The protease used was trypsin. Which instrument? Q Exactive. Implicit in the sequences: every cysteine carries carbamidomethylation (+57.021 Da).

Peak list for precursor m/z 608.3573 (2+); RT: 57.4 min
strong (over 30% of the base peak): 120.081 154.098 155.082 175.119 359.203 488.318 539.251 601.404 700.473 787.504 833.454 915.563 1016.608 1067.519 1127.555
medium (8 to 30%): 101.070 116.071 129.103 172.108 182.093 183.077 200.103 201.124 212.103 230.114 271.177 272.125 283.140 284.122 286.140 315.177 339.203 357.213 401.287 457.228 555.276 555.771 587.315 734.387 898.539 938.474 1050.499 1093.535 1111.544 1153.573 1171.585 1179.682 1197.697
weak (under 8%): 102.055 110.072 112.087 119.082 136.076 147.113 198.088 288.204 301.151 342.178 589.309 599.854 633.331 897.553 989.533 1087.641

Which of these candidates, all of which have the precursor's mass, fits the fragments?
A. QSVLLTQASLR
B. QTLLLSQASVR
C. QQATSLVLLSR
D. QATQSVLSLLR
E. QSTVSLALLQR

Option D.

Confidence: secure, 99%
Explained peaks: 101.070: a1, 112.087: Imm-R-NH3, 172.108: a2, 175.119: y1, 182.093: b2-H2O, 183.077: b2-NH3, 200.103: b2, 201.124: int LS, 212.103: int TQ-H2O, 230.114: int TQ, 271.177: y2-NH3, 283.140: b3-H2O, 284.122: b3-NH3, 288.204: y2, 301.151: b3, 401.287: y3, 488.318: y4, 601.404: y5, 700.473: y6, 787.504: y7, 897.553: y8-H2O, 898.539: y8-NH3, 915.563: y8, 1016.608: y9, 1087.641: y10